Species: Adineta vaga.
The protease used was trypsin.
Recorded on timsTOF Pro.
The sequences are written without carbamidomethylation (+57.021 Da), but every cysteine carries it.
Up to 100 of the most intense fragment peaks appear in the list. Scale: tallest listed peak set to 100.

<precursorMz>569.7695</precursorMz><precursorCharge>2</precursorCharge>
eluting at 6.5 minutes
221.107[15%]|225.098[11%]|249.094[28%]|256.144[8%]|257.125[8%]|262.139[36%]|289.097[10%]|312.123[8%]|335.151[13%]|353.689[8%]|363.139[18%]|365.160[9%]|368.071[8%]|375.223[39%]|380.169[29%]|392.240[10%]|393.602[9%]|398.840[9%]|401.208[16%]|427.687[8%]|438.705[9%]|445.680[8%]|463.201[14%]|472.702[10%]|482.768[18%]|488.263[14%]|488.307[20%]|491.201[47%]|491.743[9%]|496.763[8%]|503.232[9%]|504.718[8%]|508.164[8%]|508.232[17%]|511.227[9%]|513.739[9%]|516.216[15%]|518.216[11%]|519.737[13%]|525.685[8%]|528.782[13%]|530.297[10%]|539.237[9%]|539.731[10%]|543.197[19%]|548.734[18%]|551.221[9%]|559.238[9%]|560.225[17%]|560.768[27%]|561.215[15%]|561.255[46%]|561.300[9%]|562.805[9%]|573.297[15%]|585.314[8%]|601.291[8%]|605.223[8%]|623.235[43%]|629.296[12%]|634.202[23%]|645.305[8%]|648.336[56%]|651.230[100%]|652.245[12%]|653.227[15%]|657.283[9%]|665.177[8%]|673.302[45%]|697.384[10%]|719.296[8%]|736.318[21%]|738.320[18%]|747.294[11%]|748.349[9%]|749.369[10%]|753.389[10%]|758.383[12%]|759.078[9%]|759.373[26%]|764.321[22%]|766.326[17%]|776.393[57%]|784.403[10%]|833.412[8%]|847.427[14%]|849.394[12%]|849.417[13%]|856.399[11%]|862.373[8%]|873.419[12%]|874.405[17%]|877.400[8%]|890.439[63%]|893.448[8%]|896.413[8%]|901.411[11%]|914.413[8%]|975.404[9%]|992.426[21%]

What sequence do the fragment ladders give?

The 2+ precursor ion, m/z 569.7695, has neutral mass 1137.524 Da.

y-ion ladder, read starting at the C-terminus, from H2O plus a proton (19.018):
y2 262.139: +243.121 = a gap (could be D + K, or R + S, in either order)
y3 375.223: +113.084 = L/I
y4 488.307: +113.084 = L/I
y5 648.336: +160.029 = C(+57.02)
y6 776.393: +128.057 = Q
y7 890.439: +114.046 = N
What is left from the last y ion to MH+: 248.09 = a gap (could be M(+15.99) + T, in either order)

In the b series, reading runs from the N-terminus and begins at a proton (1.007):
b2 249.094: +248.087 = a gap (could be M(+15.99) + T, in either order)
b3 363.139: +114.045 = N
b4 491.201: +128.062 = Q
b5 651.230: +160.029 = C(+57.02)
b6 764.321: +113.091 = L/I
b7 877.400: +113.079 = L/I
b8 992.426: +115.026 = D
Gap between the last b ion and the whole peptide (MH+, less water): 128.10 = K

Sequence with mass gaps: (248.087 Da)NQCLLDK. L is written for L/I.

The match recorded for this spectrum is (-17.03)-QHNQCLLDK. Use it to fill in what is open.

248.087 Da is (-17.03)-QH, whose residues add up to 248.091.
The peptide's calculated mass is 1137.524 Da.

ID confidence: near certain, 99%
Fragment assignments: b5+ at 651.230; y7+ at 890.439; y6+ at 776.393; y5+ at 648.336; b4+ at 491.201; p-NH3++ at 561.255; a5+ at 623.235; y3+ at 375.223; y2+ at 262.139; internal-HNQ at 380.169; b2+ at 249.094; p-H2O++ at 560.768; y6-NH3+ at 759.373; b5-NH3+ at 634.202; b6+ at 764.321; a6+ at 736.318; b8+ at 992.426; y4+ at 488.307; b3+ at 363.139; a2+ at 221.107; a4+ at 463.201; y7-NH3+ at 873.419; y6-H2O+ at 758.383; b6-NH3+ at 747.294; internal-QC at 289.097; b8-NH3+ at 975.404; b7+ at 877.400